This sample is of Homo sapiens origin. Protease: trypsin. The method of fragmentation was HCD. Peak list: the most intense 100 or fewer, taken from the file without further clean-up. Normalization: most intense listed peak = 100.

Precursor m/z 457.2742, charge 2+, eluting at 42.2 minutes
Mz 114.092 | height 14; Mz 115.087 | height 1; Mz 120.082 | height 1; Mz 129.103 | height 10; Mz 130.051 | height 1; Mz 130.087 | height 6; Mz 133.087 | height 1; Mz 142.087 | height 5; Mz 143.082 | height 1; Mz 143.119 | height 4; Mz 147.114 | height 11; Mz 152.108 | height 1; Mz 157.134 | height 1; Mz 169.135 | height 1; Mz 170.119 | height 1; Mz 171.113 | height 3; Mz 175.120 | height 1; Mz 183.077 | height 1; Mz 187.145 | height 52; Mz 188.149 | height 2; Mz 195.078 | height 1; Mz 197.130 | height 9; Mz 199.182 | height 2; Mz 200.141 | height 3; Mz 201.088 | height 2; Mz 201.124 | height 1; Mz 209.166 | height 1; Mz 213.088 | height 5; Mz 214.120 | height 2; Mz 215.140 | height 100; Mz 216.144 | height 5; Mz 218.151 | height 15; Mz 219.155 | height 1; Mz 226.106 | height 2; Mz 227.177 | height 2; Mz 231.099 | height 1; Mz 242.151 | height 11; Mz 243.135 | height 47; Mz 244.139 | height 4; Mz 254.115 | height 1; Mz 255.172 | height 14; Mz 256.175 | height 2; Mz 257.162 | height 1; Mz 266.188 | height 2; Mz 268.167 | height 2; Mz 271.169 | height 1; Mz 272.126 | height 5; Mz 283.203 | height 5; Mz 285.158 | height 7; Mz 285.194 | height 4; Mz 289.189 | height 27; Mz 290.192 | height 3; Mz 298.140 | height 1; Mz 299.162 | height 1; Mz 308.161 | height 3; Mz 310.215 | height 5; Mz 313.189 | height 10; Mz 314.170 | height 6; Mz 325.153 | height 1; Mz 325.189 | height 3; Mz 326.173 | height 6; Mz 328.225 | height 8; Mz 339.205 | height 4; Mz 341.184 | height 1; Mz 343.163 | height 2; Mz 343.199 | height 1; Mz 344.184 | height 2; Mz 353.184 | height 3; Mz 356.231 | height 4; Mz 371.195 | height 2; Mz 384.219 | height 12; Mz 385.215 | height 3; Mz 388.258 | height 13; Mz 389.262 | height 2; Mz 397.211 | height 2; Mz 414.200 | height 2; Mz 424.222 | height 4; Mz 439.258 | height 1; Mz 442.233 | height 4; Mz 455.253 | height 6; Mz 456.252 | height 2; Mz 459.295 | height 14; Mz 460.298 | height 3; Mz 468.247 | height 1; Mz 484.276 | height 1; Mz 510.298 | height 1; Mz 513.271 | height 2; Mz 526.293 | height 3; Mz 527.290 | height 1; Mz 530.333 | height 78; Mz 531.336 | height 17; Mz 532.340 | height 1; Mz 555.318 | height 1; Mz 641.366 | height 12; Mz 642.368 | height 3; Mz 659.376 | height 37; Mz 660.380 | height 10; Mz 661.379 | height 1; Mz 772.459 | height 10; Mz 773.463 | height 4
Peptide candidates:
1) [+42.0106]-VLEAAVAAK | secure, 99%
Mods: acetylation on the N-terminus
Molecular formula: C41H72N10O13
Observed mass: 912.534 Da
Stretches of unproven order: none
Interpreted peaks: 215.14 (internal LE-CO), 530.33 (y6), 243.14 (internal LE), 659.38 (y7), 289.19 (y3), 531.34 (y6 13C), 218.15 (y2), 255.17 (b2), 459.30 (y5), 114.09 (a1), 388.26 (y4), 384.22 (b3), 641.37 (y7-H2O), 147.11 (y1), 242.15 (internal AAV), 772.46 (y8), 660.38 (y7 13C), 129.10 (y1-H2O), 313.19 (internal AAVA), 130.09 (y1-NH3), 455.25 (b4), 314.17 (internal LEA), 142.09 (b1), 216.14 (internal LE-CO 13C), 272.13 (internal EAA), 143.12 (internal AV-CO), 773.46 (y8 13C), 244.14 (internal LE 13C), 460.30 (y5 13C), 200.14 (y2-H2O), 642.37 (y7-H2O 13C), 526.29 (b5), 290.19 (y3 13C), 171.11 (internal AV), 389.26 (y4 13C), 227.18 (a2), 371.20 (internal EAAV), 456.25 (b4 13C), 256.18 (b2 13C), 201.09 (internal EA), 532.34 (y6 13C2), 219.16 (y2 13C), 201.12 (y2-NH3), 115.09 (internal AA-CO), 661.38 (y7 13C2), 254.12 (internal EAA-H2O), 143.08 (internal AA), 183.08 (internal EA-H2O)